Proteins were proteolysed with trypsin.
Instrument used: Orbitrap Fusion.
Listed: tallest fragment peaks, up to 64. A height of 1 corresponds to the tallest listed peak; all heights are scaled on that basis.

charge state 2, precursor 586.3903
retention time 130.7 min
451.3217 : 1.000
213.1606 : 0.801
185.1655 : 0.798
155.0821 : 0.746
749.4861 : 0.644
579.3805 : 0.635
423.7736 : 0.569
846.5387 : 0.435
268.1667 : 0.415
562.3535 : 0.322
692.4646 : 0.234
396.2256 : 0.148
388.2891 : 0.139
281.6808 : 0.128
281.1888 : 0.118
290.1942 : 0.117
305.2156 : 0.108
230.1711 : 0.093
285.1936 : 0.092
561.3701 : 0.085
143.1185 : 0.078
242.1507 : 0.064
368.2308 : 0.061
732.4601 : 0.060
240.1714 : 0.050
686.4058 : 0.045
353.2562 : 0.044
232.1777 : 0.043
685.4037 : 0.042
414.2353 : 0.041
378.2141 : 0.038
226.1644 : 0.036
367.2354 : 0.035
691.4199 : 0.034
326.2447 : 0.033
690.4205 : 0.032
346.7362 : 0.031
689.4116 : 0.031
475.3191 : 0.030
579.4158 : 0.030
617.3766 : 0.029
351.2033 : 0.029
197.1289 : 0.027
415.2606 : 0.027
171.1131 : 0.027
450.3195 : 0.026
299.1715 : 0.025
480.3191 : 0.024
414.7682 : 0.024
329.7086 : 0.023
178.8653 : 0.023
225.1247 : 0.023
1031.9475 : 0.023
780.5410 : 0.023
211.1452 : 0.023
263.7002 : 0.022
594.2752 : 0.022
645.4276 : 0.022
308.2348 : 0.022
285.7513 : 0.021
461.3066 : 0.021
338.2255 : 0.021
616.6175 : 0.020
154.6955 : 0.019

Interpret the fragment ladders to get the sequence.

Precursor at m/z 586.3903 and 2+, hence neutral mass 1170.766 Da.

y series, reading in from the C-terminus, initial value water plus a proton (19.018):
y1 451.3217: +432.3039 = K(+304.21)
y2 579.3805: +128.0588 = Q
y3 692.4646: +113.0841 = L/I
y4 749.4861: +57.0215 = G
y5 846.5387: +97.0526 = P
Between the last y ion and the whole peptide (MH+): 325.23 = a stretch that the mass alone does not identify

The b ions, taken from the N-terminus, build up from a proton (1.007):
b2 213.1606: +212.1533 = a gap that could be L/I + V
b3 326.2447: +113.0841 = L/I
b5 480.3191: +154.0744 = a gap that could be G + P
From the last b ion to the whole peptide (MH+ - H2O): 673.44 = a stretch that the mass alone does not identify

These steps get as far as (212.1533 Da)LPGLQK[TMTpro], leaving the gaps open. L = Leu or Ile.

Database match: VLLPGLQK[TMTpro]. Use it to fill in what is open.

- VL: calculated 212.152, observed 212.1533
Total: 1170.766 Da calculated, 1170.766 Da from the precursor.

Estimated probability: 0.99
Interpreted peaks:
451.32: y1
579.38: y2
692.46: y3
749.49: y4
846.54: y5
423.77: y5^2
213.16: b2
326.24: b3
480.32: b5
561.37: y2-18
562.35: y2-17
732.46: y4-17
415.26: y5-17^2
308.23: b3-18
185.17: a2
143.12: internal GL-28
155.08: internal PG
171.11: internal GL
211.15: internal LP
242.15: internal LQ
268.17: internal LPG
299.17: internal GLQ
396.23: internal PGLQ
305.22: cleaved tag